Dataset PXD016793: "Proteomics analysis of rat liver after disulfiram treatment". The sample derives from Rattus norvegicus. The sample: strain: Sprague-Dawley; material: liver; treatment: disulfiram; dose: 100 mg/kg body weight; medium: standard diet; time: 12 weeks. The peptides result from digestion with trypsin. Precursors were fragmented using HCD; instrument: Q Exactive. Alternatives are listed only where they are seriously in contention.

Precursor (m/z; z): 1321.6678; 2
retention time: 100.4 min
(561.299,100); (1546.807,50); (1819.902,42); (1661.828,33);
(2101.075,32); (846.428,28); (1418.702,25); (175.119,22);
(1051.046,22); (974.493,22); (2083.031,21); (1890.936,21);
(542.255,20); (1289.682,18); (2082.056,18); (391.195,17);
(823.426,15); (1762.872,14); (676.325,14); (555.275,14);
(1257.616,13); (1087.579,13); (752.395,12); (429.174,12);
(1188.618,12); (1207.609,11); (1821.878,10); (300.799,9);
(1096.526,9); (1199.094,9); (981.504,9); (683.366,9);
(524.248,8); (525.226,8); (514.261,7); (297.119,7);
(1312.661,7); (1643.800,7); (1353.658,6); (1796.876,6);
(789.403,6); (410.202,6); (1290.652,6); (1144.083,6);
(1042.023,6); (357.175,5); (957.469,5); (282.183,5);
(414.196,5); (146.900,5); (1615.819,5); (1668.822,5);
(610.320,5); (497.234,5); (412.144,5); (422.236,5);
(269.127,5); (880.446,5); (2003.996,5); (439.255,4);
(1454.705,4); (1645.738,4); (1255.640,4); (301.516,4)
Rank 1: LDQGGAPLAGTN[+0.9840]KETTIQGLDGLSER
Posterior probability: 0.99
Molecular formula: C110H184N32O43
Calculated monoisotopic mass: 2641.3195 Da
Error: +0.6 ppm
Matched intensity: 85%
Bonds covered: 21 of 25
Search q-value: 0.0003
Source protein: Fructose-bisphosphate aldolase B (Aldob, P00884)
Species: Rattus norvegicus
Measured neutral mass: 2641.321 Da
Order not shown by the fragments: L1-D2, G5-A6, G22-L23, S24-E25
Fragment annotation:
175.119 → y(1)
282.183 → APL internal
357.175 → b(3)
391.195 → y(3)
414.196 → b(4)
514.261 → a(6)
524.248 → b(6)-H2O
525.226 → b(6)-NH3
542.255 → b(6)
555.275 → PLAGTN[+0.9840] internal
561.299 → y(5)
676.325 → y(6)
752.395 → b(8)
789.403 → y(7)
823.426 → b(9)
846.428 → y(8)
880.446 → b(10)
957.469 → y(9)-NH3
974.493 → y(9)
981.504 → b(11)
1042.023 → y(20)-H2O 2+
1051.046 → y(20) 2+
1087.579 → y(10)
1096.526 → b(12)
1188.618 → y(11)
1199.094 → y(24)-NH3 2+
1207.609 → y(24) 2+
1289.682 → y(12)
1312.661 → p-H2O 2+
1353.658 → b(14)
1418.702 → y(13)
1454.705 → b(15)
1546.807 → y(14)
1643.800 → y(15)-H2O
1661.828 → y(15)
1668.822 → b(17)
1762.872 → y(16)
1796.876 → b(18)
1819.902 → y(17)
1890.936 → y(18)
2003.996 → y(19)
2082.056 → b(21)
2083.031 → y(20)-H2O
2101.075 → y(20)